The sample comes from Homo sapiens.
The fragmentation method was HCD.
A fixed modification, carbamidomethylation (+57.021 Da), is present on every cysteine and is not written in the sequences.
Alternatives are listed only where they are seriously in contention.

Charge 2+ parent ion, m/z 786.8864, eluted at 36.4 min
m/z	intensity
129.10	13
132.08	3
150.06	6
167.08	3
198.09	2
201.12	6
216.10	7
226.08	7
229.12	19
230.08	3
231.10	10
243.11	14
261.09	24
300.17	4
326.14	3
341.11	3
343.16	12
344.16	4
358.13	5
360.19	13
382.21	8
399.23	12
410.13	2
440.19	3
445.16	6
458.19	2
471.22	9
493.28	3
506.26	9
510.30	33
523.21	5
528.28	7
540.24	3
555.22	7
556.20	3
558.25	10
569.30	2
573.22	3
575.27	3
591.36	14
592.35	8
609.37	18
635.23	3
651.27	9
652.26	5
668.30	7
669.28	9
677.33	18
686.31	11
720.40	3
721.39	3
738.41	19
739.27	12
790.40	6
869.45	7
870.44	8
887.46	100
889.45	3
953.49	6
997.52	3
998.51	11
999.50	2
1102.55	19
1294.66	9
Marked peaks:
150.06	y1 +M
506.26	y4 +KVE
677.33	y6 +GN
790.40	y7 +L
887.46	y8 +P
1102.55	y10 +SQ
229.12	b2 +ID
343.16	b3 +N
471.22	b4 +Q
558.25	b5 +S
686.31	b6 +Q
953.49	b9 +PLG
1294.66	b12 +NKV
261.09	y2-H2O
869.45	y8-H2O
870.44	y8-NH3
997.52	y9-H2O
998.51	y9-NH3
540.24	b5-H2O
668.30	b6-H2O
669.28	b6-NH3
201.12	a2
198.09	int(QS-H2O)
216.10	int(QS)
230.08	int(DN)
243.11	int(NQ)
300.17	int(GNK)
326.14	int(QSQ-H2O)
344.16	int(QSQ)
358.13	int(DNQ)
382.21	int(PLGN)
399.23	int(GNKV)
445.16	int(DNQS)
458.19	int(NQSQ)
510.30	int(PLGNK)
609.37	int(PLGNKV)
First choice: IDNQSQPLGNKVEM (99%)
PTMs: none | Elemental formula: C65H109N19O24S | Calculated monoisotopic mass: 1571.7614 Da | Mass error: -2.0 ppm | Share of listed intensity explained: 72% | Cleavages seen: 11 of 13 | Protein: Tropomodulin-1 (TMOD1, P28289) | Location: 287-300 | Taxon: Homo sapiens | Precursor neutral mass: 1571.758 Da | Order not shown by the fragments: I1-D2, K11-V12